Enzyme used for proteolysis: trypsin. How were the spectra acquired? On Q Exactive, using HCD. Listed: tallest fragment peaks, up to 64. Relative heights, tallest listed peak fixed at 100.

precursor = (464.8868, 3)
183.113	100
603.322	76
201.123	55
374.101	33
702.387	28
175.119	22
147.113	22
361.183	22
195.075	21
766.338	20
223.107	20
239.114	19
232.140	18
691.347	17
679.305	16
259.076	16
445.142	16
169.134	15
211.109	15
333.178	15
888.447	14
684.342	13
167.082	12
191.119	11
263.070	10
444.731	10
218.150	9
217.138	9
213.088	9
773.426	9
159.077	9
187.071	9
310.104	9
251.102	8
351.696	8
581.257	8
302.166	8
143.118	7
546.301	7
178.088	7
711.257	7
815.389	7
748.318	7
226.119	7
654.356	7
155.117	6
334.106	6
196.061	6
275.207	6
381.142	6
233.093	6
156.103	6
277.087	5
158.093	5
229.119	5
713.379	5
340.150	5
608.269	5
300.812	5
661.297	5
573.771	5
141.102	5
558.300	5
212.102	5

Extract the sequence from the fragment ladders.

The precursor is at m/z 464.8868, its charge is 3+, and its neutral mass is 1391.639 Da.

We read the y series from the C-terminus, starting from water plus a proton (19.018):
y1 175.119: +156.101 = R
y2 232.140: +57.021 = G
y3 361.183: +129.043 = E
y4 546.301: +185.118 = K(+57.02)
y5 603.322: +57.021 = G
y6 702.387: +99.065 = V
y7 773.426: +71.039 = A
y8 888.447: +115.021 = D
What is left from the last y ion to MH+: 504.20 = a stretch that the mass alone does not identify

From these steps alone: (504.20 Da)DAVGK[Carbamidomethyl]EGR.

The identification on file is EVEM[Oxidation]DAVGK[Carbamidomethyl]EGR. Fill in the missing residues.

504.20 = EVEM[Oxidation] (calculated 504.189)
Whole peptide: calculated 1391.635 Da, measured 1391.639.

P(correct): 0.90
Marked peaks: 158.093 = y1-NH3; 175.119 = y1; 201.123 = a2; 211.109 = b2-H2O; 229.119 = b2; 232.140 = y2; 302.166 = y5++; 334.106 = int(M[Oxidation]DA); 340.150 = b3-H2O; 351.696 = y6++; 361.183 = y3; 444.731 = y8++; 546.301 = y4; 573.771 = y10-H2O++; 581.257 = b10++; 603.322 = y5; 702.387 = y6; 773.426 = y7; 888.447 = y8